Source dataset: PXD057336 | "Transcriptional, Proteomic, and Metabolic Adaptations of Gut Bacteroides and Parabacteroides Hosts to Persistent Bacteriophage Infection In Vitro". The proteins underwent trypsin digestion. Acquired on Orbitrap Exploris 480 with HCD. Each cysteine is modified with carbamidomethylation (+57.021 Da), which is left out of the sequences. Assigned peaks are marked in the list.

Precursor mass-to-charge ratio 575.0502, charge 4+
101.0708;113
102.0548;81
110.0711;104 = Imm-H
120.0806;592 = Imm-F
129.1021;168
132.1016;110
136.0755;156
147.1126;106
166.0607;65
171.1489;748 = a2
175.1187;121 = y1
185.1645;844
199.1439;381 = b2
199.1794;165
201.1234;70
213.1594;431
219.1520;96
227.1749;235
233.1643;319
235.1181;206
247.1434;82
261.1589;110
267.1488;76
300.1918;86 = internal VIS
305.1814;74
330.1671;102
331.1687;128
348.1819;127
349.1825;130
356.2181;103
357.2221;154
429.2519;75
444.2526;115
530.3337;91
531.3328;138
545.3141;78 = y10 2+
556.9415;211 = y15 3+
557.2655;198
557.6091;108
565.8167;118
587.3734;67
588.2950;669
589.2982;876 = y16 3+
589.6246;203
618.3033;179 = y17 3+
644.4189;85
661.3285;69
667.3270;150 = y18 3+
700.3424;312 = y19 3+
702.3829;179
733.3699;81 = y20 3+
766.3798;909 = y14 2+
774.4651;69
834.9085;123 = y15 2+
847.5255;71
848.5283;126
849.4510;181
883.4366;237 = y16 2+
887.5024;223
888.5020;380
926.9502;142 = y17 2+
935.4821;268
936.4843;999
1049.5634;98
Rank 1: VVVFSPHPDDDVISMGGTIRR
ID confidence: 90%
Also possible: none
PTMs: none
Molecular formula: C100H161N29O31S
Mass error: +3.6 ppm
Cleavages seen: 9 of 20
Precursor neutral mass: 2296.172 Da